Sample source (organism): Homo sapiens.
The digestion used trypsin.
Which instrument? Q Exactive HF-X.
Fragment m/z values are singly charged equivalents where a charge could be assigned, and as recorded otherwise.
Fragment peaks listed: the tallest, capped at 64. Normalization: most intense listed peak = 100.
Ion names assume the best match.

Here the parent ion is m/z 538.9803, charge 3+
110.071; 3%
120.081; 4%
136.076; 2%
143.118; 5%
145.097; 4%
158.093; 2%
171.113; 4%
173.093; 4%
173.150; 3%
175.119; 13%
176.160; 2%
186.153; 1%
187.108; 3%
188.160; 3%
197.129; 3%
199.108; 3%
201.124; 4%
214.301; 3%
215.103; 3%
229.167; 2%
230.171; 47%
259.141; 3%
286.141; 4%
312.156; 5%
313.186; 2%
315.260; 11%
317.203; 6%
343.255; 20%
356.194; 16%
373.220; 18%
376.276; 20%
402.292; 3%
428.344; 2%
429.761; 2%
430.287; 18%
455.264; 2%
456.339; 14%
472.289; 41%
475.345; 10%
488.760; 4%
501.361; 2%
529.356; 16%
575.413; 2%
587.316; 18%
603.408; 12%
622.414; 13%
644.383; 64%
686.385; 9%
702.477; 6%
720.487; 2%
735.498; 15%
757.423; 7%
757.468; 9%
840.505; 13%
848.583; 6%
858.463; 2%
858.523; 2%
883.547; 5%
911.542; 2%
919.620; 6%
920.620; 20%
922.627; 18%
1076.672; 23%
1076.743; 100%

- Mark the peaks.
  175.119 y1 +R | 373.220 y3 +PT | 472.289 y4 +V | 587.316 y5 +D | 686.385 y6 +V | 757.423 y7 +A | 858.463 y8 +T | 317.203 b1 +[TMT6plex]-S | 430.287 b2 +L | 529.356 b3 +V | 644.383 b4 +D | 757.468 b5 +L | 858.523 b6 +T | 158.093 y1-NH3 | 259.141 y2-NH3 | 356.194 y3-NH3 | 455.264 y4-NH3 | 840.505 b6-H2O | 911.542 b7-H2O | 402.292 a2 | 501.361 a3 | 286.141 AVD internal | 312.156 DVP internal | 230.171 tag ion

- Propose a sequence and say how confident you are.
  1. [TMT6plex]-SLVDLTAVDVPTR (prob. 0.99)